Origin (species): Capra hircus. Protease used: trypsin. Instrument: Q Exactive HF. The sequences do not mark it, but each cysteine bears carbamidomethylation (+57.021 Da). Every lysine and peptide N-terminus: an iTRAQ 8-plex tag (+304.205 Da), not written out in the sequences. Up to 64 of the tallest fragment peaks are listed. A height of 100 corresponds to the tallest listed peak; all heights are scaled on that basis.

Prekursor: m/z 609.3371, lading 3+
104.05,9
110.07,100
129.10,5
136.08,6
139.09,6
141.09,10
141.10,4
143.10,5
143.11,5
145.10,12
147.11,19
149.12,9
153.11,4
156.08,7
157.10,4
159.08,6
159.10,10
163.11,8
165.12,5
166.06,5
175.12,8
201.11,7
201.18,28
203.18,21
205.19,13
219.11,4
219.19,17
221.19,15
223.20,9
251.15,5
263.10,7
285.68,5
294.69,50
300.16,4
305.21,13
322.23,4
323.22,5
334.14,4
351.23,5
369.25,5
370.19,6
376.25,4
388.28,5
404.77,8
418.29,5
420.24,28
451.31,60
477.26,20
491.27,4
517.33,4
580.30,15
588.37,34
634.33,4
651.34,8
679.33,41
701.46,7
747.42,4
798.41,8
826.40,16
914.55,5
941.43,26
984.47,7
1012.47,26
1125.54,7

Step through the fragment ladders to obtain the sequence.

From precursor m/z 609.3371 and charge 3+, the neutral mass comes to 1824.989 Da.

y series | from C-terminus | start H2O + H+ (19.018):
y1 451.31: +432.29 = K(+304.21)
y2 588.37: +137.06 = H
y3 701.46: +113.09 = L/I
Difference between MH+ and the last y ion: 1124.54 = a gap (residues unknown)

b series, N-terminal end first, starting from the mass of a proton (1.007):
b1 420.24: +419.23 = D with the terminal +304.21
b2 477.26: +57.02 = G
b4 679.33: +202.07 = perhaps A + M, or D + S (order unknown)
b5 826.40: +147.07 = F
b6 941.43: +115.03 = tentatively D
b7 1012.47: +71.04 = A
b8 1125.54: +113.07 = L/I
Last b ion to whole peptide (MH+, less water): 682.45 = a gap (residues unknown)

Reading, N- to C-terminus: DG[202.07 Da]F[115.03 Da]ALLHK (unresolved stretches are given as masses). Mass does not tell L from I, so L stands for either.

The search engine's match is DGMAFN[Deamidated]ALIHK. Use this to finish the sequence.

202.07: MA, 202.078 by calculation
115.03: N[Deamidated], 115.027 by calculation
Calculated mass 1825.002 Da; observed 1824.989 Da.

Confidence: high
Peak annotations: 104.05 -> imm M | 110.07 -> imm H | 251.15 -> int. IH | 263.10 -> int. FN[Deamidated] | 294.69 -> y2^2 | 300.16 -> int. N[Deamidated]AL | 305.21 -> whole tag | 351.23 -> y3^2 | 420.24 -> b1 | 451.31 -> y1 | 477.26 -> b2 | 580.30 -> a3 | 588.37 -> y2 | 651.34 -> a4 | 679.33 -> b4 | 701.46 -> y3 | 798.41 -> a5 | 826.40 -> b5 | 941.43 -> b6 | 984.47 -> a7 | 1012.47 -> b7 | 1125.54 -> b8